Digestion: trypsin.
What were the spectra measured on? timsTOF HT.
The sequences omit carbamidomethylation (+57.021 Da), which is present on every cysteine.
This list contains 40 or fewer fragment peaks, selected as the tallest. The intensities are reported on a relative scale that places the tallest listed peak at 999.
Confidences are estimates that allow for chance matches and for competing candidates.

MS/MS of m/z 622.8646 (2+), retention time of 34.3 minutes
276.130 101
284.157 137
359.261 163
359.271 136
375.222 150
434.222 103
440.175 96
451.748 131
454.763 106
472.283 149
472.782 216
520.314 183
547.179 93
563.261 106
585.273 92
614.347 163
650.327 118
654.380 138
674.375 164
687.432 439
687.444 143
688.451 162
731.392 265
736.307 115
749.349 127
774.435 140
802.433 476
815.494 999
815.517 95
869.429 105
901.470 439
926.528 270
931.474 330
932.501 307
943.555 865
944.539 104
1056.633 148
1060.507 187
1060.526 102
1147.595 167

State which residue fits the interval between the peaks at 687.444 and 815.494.
With a residue mass of 128.059, glutamine (Q) matches the gap of 128.050.

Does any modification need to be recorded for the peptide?
No, none.

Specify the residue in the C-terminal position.
K, lysine.

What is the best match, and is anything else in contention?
{"STIQQTNIVLK": 0.99}

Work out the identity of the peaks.
359.261 = y3, 687.444 = y6, 815.494 = y7, 943.555 = y8, 472.283 = y8(2+), 1056.633 = y9, 926.528 = y8-NH3, 520.314 = y9-NH3(2+), 284.157 = b3-H2O, 869.429 = b8-NH3, 614.347 = p-NH3(2+)

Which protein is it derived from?
Transcription regulator TrmB N-terminal domain-containing protein (NEF87_000448, A0ABY6HLH3), residues 318 to 328.

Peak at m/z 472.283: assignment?
Assignment for m/z 472.283: y8(2+), i.e. the last 8 residues (QQTNIVLK), charge 2+.